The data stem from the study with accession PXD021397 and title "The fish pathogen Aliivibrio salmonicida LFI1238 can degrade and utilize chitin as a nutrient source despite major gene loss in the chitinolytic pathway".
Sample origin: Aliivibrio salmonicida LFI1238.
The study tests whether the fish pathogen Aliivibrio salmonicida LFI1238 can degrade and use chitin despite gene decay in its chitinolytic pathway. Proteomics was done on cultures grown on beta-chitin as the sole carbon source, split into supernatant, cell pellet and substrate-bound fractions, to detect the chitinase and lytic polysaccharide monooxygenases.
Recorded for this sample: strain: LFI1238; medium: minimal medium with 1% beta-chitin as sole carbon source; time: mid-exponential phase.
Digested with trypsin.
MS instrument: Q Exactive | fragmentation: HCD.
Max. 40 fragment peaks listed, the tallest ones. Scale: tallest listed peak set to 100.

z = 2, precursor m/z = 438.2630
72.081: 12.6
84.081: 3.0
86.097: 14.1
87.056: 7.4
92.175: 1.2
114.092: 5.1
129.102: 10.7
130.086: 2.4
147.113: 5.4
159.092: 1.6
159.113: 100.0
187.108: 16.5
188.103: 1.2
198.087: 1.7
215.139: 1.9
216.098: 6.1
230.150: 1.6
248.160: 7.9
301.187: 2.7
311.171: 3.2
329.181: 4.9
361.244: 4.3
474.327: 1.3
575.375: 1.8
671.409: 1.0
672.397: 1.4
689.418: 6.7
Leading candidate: SVNTLITK (near certain, 99%)
PTMs: none
Calculated monoisotopic mass: 874.5124 Da
Explained intensity: 95%
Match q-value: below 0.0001
Protein match: Large ribosomal subunit protein uL23 (rplW, B6EPS7)
Location: 57-64
Precursor neutral mass: 874.511 Da
Stretches of unproven order: S1-V2
Explained peaks: 72.081: immonium V | 84.081: immonium K-17 | 86.097: immonium L/I | 87.056: immonium N | 129.102: y1-18 | 130.086: y1-17 | 147.113: y1 | 159.113: a2 | 187.108: b2 | 188.103: int NT-28 | 198.087: int NT-18 | 215.139: int TL | 216.098: int NT | 230.150: y2-18 | 248.160: y2 | 311.171: int NTL-18 | 329.181: int NTL | 361.244: y3 | 474.327: y4 | 575.375: y5 | 671.409: y6-18 | 672.397: y6-17 | 689.418: y6